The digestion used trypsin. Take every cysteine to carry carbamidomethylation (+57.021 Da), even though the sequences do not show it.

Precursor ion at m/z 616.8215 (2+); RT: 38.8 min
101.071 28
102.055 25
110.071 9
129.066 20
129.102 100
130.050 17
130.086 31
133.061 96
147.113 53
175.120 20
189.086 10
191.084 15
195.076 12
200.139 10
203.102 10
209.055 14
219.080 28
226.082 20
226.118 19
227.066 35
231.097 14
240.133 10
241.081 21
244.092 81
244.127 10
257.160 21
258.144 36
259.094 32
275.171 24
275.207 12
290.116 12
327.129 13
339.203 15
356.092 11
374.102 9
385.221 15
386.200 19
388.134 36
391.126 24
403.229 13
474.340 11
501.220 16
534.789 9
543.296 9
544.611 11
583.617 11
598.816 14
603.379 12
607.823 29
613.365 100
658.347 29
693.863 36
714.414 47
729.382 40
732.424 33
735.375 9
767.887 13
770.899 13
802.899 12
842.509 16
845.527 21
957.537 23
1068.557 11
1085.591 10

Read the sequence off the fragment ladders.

With a charge of 2+, the precursor at m/z 616.8215 amounts to 1231.628 Da as a neutral molecule.

y ions, from the C-terminus, starting at water plus a proton (19.018):
y1 147.113: +128.095 = K
y2 275.207: +128.094 = K
y4 474.340: +199.133 = a gap that fits A + K (order open)
y5 603.379: +129.039 = E
y6 732.424: +129.045 = E
From: last y ion; to: whole peptide (MH+); difference: 500.21 = a gap, not read here

b-ion series, N-terminus onward, starting at 1.007 (a proton):
b1 130.050: +129.043 = tentatively E
b2 259.094: +129.044 = E
b3 388.134: +129.040 = E
b4 501.220: +113.086 = L/I

So far the sequence reads <gap 129.043>EELEE<gap 199.133>KK, with masses in place of the unread parts. Each L may be isoleucine.

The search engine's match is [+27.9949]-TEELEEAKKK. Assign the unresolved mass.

[+27.9949]-T accounts for the 129.043 gap (calc. 129.043).
AK accounts for the 199.133 gap (calc. 199.132).
The whole peptide comes to 1231.630 Da, against 1231.628 measured.

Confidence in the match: 0.90
Fragment assignments: 102.055 (a1); 129.102 (y1-H2O); 130.050 (b1); 130.086 (y1-NH3); 147.113 (y1); 231.097 (a2); 241.081 (b2-H2O); 259.094 (b2); 275.207 (y2); 388.134 (b3); 474.340 (y4); 501.220 (b4); 543.296 (y9-H2O 2+); 603.379 (y5); 714.414 (y6-H2O); 732.424 (y6); 1085.591 (y9-H2O)